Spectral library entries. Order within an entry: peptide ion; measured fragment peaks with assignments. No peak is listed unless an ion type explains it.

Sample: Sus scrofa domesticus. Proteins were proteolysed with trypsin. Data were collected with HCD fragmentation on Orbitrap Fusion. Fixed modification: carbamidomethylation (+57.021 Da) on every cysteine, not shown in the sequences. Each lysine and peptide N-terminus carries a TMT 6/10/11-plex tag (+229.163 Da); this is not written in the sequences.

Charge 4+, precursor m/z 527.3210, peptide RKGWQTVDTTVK
230.170|60 <tag ion>
372.234|6 <b5(3+)>
376.275|100 <y1>
405.918|11 <b6(3+)>
475.344|46 <y2>
477.282|54 <b8(3+)>
485.305|4 <b4-NH3(2+)>
549.332|6 <b5-NH3(2+)>
557.847|8 <b5(2+)>
576.391|22 <y3>
599.862|9 <b6-NH3(2+)>
608.372|10 <b6(2+)>
657.906|5 <b7(2+)>
677.438|10 <y4>
706.907|7 <b8-NH3(2+)>
715.418|35 <b8(2+)>
756.936|9 <b9-H2O(2+)>
765.942|6 <b9(2+)>
792.464|12 <y5>
807.459|6 <b10-H2O(2+)>
How sure: 99%

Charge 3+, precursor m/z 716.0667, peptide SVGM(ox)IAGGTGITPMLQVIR
175.119|29 <y1>
230.170|100 <tag ion>
473.292|28 <b3>
515.331|9 <y4>
556.328|13 <b4-CH4SO>
620.328|60 <b4>
669.413|11 <b5-CH4SO>
733.412|23 <b5>
740.451|8 <b6-CH4SO>
804.449|15 <b6>
856.507|64 <y7>
918.494|7 <b8>
957.553|33 <y8>
1076.559|9 <b10>
1127.657|13 <y10>
How sure: 99%

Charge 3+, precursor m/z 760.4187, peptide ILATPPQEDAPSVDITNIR
101.071|7 <Q immonium>
175.119|36 <y1>
230.170|89 <tag ion>
315.259|17 <a1>
323.171|14 <int PPQ>
343.254|29 <b1>
399.188|11 <int PSVD>
452.214|12 <int PPQE>
456.338|34 <b2>
470.189|12 <int PQED>
503.292|12 <y4>
527.376|58 <b3>
567.241|36 <int PPQED>
600.428|13 <a4>
610.413|35 <b4-H2O>
616.378|38 <y5>
628.423|100 <b4>
731.406|25 <y6>
830.471|15 <y7>
917.504|25 <y8>
1014.557|70 <y9>
1085.595|14 <y10>
1200.617|8 <y11>
How sure: 99%